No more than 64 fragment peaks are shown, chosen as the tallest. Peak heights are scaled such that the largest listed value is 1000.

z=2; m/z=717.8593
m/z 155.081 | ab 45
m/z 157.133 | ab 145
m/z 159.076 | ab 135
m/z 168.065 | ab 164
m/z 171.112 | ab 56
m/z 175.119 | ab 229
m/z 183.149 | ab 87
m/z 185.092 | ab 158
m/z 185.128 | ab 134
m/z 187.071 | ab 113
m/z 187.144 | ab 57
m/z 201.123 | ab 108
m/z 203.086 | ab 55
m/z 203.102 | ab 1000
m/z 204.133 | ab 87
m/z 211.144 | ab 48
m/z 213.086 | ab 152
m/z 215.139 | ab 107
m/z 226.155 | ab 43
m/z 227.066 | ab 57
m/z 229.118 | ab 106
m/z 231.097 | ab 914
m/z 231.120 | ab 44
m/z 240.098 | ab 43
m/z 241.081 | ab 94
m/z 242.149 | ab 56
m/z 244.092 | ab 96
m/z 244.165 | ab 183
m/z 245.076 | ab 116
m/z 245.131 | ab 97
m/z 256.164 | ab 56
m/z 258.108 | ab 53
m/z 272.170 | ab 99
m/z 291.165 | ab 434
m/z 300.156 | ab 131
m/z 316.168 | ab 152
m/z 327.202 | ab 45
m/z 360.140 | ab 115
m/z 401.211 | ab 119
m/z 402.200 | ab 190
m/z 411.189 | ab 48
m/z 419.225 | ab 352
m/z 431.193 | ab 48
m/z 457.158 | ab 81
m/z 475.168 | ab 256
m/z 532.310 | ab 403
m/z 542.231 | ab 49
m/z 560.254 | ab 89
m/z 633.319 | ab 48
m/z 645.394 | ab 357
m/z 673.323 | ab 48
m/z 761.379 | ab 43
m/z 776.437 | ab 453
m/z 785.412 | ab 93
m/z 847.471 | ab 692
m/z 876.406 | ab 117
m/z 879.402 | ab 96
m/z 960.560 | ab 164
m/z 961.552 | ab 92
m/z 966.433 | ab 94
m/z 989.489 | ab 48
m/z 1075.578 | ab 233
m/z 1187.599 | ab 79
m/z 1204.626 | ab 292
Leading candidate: TEEDLAMLLQSGK
How sure: 0.99
Close rivals: none
Error: -2.2 ppm; Share of listed intensity explained: 73%; Cleavages seen: 10 of 12; Source protein: DNA-binding protein, excisionase family (SPO1792, Q5LSH6); Location: 201-213; Organism: Ruegeria pomeroyi; Precursor neutral mass: 1433.704 Da
Marked peaks:
157.133: internal LA-CO
185.128: internal LA
201.123: internal DL-CO
203.086: internal AM
203.102: a2
204.133: y2
213.086: b2-H2O
227.066: internal ED-H2O
229.118: internal DL
231.097: b2
242.149: internal LQ
245.076: internal ED
245.131: internal ML
291.165: y3
300.156: internal DLA
316.168: internal LAM
360.140: b3
401.211: y4-H2O
402.200: y4-NH3
419.225: y4
431.193: internal DLAM
457.158: b4-H2O
475.168: b4
532.310: y5
645.394: y6
776.437: y7
847.471: y8
960.560: y9
1075.578: y10
1187.599: y11-NH3
1204.626: y11
Likely interfering peptide: EQMANGAGFIAALDQSGGSTPK (3+, m/z 717.34): y2 244.165, b2 258.108, y7 633.319, y8 761.379, y9 876.406, y10 989.489

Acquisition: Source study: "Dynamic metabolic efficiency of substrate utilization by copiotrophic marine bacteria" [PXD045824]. The study covers Alteromonas macleodii and Ruegeria pomeroyi DSS-3. The sample: strain: DSS-3; material: cells; medium: acetate. Proteolytic enzyme: trypsin. The spectra were recorded on Orbitrap Fusion.